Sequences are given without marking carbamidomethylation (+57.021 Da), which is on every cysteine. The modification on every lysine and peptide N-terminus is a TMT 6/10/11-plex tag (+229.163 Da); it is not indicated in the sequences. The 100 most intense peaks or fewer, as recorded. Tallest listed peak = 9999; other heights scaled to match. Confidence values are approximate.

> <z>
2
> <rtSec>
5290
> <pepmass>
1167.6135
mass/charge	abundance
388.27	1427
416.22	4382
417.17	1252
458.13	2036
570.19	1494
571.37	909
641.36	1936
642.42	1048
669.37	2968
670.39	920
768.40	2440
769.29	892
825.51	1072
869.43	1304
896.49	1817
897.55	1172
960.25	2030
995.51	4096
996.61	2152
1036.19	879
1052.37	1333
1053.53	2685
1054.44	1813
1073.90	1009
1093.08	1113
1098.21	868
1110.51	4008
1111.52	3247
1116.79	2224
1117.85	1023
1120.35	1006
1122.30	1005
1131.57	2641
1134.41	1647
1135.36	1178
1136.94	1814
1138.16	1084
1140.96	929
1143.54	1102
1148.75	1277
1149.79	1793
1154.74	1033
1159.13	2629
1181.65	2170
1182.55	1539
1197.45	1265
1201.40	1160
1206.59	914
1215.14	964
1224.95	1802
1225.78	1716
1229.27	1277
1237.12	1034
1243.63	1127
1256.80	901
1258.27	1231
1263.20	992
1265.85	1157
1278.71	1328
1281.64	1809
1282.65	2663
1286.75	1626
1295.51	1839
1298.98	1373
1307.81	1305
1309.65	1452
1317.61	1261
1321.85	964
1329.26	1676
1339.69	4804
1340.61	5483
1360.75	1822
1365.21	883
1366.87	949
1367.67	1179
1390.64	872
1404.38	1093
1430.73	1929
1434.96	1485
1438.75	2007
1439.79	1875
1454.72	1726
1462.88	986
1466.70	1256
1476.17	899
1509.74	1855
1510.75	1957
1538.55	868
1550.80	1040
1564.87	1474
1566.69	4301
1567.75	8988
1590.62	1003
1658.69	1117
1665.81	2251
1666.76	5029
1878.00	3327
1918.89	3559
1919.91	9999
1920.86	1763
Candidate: GEPGVVGAVGTAGPSGPSGLPGER (99%)
Formula: C97[13C]4H165N28[15N]O34
Calculated monoisotopic mass: 2333.2178 Da
Matched intensity: 41%
Protein's organism: Homo sapiens
Neutral mass: 2333.212 Da
Peak annotations: y4 at 458.13, y9 at 869.43, y11 at 1053.53, y12 at 1110.51, y13 at 1181.65, y14 at 1282.65, y15 at 1339.69, y16 at 1438.75, y17 at 1509.74, y18 at 1566.69, y19 at 1665.81, y22 at 1918.89, b2 at 416.22, b4 at 570.19, b5 at 669.37, b6 at 768.40, b7 at 825.51, b8 at 896.49, b9 at 995.51, b13 at 1281.64, b12-H2O at 1206.59, b14-H2O at 1360.75, a2 at 388.27, a5 at 641.36, b2 M+1 at 417.17, b5 M+1 at 670.39, b6 M+1 at 769.29, b8 M+1 at 897.55, b9 M+1 at 996.61, y11 M+1 at 1054.44, y12 M+1 at 1111.52, y13 M+1 at 1182.55, y16 M+1 at 1439.79, y17 M+1 at 1510.75

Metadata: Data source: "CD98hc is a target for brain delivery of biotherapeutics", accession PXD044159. The sample was taken from Homo sapiens. Protein digestion was performed with trypsin. For these measurements the instrument was Orbitrap Fusion and fragmentation was done by CID. Low-resolution MS/MS; allow 0.5 m/z on fragment masses.